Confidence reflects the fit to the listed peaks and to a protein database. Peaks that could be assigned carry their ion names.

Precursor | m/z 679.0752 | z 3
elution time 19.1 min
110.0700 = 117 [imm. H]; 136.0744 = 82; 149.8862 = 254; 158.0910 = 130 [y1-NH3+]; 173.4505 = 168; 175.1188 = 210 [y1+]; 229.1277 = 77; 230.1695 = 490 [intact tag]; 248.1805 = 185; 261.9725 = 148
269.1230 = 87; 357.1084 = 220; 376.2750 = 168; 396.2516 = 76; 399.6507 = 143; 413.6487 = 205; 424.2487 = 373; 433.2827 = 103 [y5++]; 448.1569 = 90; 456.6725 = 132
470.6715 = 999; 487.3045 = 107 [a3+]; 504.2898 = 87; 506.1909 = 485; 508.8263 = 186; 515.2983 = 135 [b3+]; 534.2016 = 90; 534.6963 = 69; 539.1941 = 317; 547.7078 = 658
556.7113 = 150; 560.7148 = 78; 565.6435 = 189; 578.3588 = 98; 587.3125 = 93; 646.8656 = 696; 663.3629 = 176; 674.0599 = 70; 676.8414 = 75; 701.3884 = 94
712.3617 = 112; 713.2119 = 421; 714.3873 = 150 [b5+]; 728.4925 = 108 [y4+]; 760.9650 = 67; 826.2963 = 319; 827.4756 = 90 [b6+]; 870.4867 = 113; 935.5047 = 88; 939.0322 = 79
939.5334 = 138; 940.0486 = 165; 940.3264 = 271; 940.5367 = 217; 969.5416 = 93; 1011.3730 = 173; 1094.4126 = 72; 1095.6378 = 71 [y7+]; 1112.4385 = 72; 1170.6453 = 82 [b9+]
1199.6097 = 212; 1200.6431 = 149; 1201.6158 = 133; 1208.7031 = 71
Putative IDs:
* [TMT6plex]-VADAQIITEHPVK[TMT6plex]R: 90%
Modified residues: a TMT 6/10/11-plex tag on the N-terminus and a TMT 6/10/11-plex tag on K13
Chemical formula: C85[13C]8H157N23[15N]2O25
Calculated monoisotopic mass: 2034.1992 Da
Backbone bonds with an ion: 7 of 13
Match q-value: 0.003
Precursor neutral mass: 2034.204 Da
Order not fixed by the main ion series: V1-D3, A4-Q5, T8-E9, P11-K13

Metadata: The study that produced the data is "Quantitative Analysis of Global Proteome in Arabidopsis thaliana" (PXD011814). Sampled organism(s): Arabidopsis thaliana. Sample details: material: seedling. The digesting enzyme was trypsin. Spectra from Q Exactive, fragmentation method HCD.